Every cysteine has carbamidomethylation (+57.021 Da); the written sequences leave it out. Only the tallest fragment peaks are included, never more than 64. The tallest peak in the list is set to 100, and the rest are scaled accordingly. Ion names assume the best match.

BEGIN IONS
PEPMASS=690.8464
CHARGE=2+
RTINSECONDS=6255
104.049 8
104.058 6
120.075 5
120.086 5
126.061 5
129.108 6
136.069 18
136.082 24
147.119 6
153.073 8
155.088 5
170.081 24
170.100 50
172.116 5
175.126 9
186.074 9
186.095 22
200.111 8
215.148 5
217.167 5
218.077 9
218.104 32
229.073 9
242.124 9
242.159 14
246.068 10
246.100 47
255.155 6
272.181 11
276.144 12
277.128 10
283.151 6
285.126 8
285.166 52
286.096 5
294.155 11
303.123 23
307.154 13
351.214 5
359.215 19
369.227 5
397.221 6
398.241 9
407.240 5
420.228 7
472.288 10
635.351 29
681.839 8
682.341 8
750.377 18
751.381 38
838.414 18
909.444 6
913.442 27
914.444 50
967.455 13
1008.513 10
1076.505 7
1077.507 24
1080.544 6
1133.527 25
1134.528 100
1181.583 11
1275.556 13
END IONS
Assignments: 420.228 is y3 | 681.839 is p-H2O 2+ | 682.341 is p-H2O 2+ isotope | 751.381 is y6 | 838.414 is y7 | 967.455 is y8 | 1080.544 is y9 | 1181.583 is y10
Top candidate: QATLESPSFLCK
Est. probability: 0.90
Runners-up: -
PTMs: only the fixed ones | Monoisotopic mass: 1379.6755 Da | Mass error: +2.0 ppm | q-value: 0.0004 | Source protein: Guanylate cyclase soluble subunit alpha-2 (GUCY1A2, P33402) | Protein positions: 217-228 | Residues whose order the peaks leave open: Q1-A2, P7-F9, L10-K12
Likely interfering peptide: NMGYYDYISPR/2 at m/z 689.81, with 472.288 is y4 | 635.351 is y5 | 750.377 is y6 | 913.442 is y7 | 1076.505 is y8 | 1133.527 is y9

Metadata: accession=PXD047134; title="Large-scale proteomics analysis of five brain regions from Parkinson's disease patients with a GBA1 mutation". This one is from Homo sapiens. Tissue lysed in 5% SDS, S-Trap digestion with trypsin, nanoUPLC C18 (T3 HSS) 150 min gradient, Q Exactive HFX, data-dependent acquisition Top20. Digestion: trypsin. The technique used to fragment the peptides was HCD.